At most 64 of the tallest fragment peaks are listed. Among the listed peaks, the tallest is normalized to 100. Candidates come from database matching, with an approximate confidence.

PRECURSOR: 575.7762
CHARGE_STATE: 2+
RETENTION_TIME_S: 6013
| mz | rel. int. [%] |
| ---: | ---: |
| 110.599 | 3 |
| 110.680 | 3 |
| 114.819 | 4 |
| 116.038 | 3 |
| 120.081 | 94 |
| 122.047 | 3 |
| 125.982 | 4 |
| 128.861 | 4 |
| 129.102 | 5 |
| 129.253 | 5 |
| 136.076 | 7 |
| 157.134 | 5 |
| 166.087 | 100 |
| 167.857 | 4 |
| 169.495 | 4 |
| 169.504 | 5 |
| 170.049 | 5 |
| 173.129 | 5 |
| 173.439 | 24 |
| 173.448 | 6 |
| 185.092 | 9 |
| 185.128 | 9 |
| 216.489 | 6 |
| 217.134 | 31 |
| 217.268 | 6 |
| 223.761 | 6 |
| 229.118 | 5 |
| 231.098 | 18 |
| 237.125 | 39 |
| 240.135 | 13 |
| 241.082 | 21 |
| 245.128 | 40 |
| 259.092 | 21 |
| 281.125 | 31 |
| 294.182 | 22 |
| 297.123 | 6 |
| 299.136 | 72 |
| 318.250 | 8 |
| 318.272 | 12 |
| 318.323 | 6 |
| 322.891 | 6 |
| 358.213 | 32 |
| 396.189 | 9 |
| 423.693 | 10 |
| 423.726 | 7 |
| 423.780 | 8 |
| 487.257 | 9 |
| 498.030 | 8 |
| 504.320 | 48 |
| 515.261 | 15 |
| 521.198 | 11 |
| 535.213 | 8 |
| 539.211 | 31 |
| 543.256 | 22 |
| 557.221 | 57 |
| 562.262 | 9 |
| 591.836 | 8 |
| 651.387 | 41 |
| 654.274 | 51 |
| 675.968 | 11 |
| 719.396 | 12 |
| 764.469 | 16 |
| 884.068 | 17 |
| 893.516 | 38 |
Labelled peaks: 166.09 (y1); 237.13 (y2); 259.09 (b2); 557.22 (b5); 654.27 (b6); 241.08 (b2-H2O); 539.21 (b5-H2O); 231.10 (a2); 281.13 (internal PSN-H2O); 299.14 (internal PSN); 358.21 (internal PFL); 396.19 (internal PSNP); 543.26 (internal PSNPF); 120.08 (immonium F)
Possible sequences:
#1 EEPSNPFLAF	confident, 98%
Modifications: none
Calculated mass: 1149.5342 Da
Precursor error: +3.1 ppm
Intensity explained: 52%
Bonds covered: 5 of 9
From protein: Lysine-specific demethylase 3B (KDM3B, Q7LBC6)
Order not fixed by the main ion series: P3-N5, F7-L8

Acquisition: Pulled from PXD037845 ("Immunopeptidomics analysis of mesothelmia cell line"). Species of origin: Homo sapiens. No enzymatic digestion preceded the measurement of these peptides. Note that the instrument was Orbitrap Fusion.